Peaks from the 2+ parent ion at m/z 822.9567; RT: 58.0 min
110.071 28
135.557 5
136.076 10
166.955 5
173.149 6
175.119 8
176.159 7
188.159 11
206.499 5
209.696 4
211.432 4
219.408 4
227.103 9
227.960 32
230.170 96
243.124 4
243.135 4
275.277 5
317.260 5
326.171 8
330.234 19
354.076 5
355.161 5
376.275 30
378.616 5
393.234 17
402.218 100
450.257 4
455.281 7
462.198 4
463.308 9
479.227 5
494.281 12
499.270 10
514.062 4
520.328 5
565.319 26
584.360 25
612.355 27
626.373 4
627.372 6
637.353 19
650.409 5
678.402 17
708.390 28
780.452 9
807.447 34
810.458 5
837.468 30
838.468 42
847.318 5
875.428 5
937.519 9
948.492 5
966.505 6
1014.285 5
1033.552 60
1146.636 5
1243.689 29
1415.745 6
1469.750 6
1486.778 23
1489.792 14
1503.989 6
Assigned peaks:
m/z 376.275: y(1) +K(+229.16)
m/z 637.353: y(3) +C(+57.02)T
m/z 708.390: y(4) +A
m/z 1033.552: y(7) +PEV
m/z 1146.636: y(8) +L
m/z 1243.689: y(9) +P
m/z 402.218: b(2) +(+229.16)-GD
m/z 499.270: b(3) +P
m/z 612.355: b(4) +L
m/z 937.519: b(7) +PEV
m/z 584.360: a(4)
m/z 326.171: internal DPL
m/z 230.170: tag ion
Interpretation: (+229.16)-GDPLPEVAC(+57.02)TK(+229.16) (99%)
PTMs: a TMT 6/10/11-plex tag on the N-terminus, carbamidomethylation on C9 and a TMT 6/10/11-plex tag on K11
Formula: C66[13C]8H123N15[15N]2O22S
Calculated monoisotopic mass: 1643.8958 Da
Matched intensity: 46%
Bond coverage: 6 of 10
From protein: Dumpy, isoform Q (dpy, M9PB30)
Order not fixed by the main ion series: G1-D2, P5-V7, C9-T10

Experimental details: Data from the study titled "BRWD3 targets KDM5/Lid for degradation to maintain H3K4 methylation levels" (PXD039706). Taxonomy: Drosophila melanogaster. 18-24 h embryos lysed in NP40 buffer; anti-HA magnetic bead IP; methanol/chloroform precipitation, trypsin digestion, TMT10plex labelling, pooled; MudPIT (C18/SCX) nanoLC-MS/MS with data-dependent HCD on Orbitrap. Sample conditions: material: embryos; time: 18-24 h after egg laying; extract: anti-HA immunoprecipitation; mixed conditions: BRWD3-HA IP and Oregon-R control IP, 3 replicates each. Proteins were proteolysed with trypsin. Fragmentation: HCD; instrument: Orbitrap Fusion.